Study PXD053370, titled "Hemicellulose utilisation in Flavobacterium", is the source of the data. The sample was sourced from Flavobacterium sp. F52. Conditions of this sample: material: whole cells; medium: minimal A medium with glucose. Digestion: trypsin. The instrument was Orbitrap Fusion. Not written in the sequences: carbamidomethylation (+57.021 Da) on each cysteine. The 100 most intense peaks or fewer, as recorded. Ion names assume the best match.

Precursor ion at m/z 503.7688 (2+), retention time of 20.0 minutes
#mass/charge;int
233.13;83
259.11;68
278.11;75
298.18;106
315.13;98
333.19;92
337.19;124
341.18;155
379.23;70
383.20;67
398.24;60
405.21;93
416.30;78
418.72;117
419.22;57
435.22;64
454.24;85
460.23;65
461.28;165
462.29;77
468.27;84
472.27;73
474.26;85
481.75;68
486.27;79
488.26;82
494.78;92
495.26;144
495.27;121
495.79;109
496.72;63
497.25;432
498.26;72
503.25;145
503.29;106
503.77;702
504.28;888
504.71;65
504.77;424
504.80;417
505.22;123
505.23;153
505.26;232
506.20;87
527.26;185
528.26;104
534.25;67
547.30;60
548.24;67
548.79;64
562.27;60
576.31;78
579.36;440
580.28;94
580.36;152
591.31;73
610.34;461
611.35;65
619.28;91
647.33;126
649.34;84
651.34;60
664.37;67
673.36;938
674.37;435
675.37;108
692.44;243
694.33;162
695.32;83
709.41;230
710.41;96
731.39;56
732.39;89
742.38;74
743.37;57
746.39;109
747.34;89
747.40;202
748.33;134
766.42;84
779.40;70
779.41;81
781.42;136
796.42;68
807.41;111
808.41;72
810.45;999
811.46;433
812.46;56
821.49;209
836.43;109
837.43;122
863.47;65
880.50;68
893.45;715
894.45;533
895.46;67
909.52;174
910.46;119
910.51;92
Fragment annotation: 333.19 y2 +WK, 461.28 y3 +K, 576.31 y4 +D, 673.36 y5 +P, 337.19 y5 2+, 836.43 y6 +Y, 418.72 y6 2+, 893.45 y7 +G, 341.18 internal-PDK, 527.26 internal-PDKW, 419.22 y6 2+ M+1, 462.29 y3 M+1, 528.26 internal-PDKW M+1, 674.37 y5 M+1, 675.37 y5 M+2, 894.45 y7 M+1
Proposed peptides: {"IGYPDKWK": "high, 99%"}
Modified residues: none; Chemical formula: C49H71N11O12; Calculated monoisotopic mass: 1005.5284 Da; Precursor error: -5.3 ppm; Share of listed intensity explained: 24%; Backbone bonds with an ion: 6 of 7; Observed mass: 1005.523 Da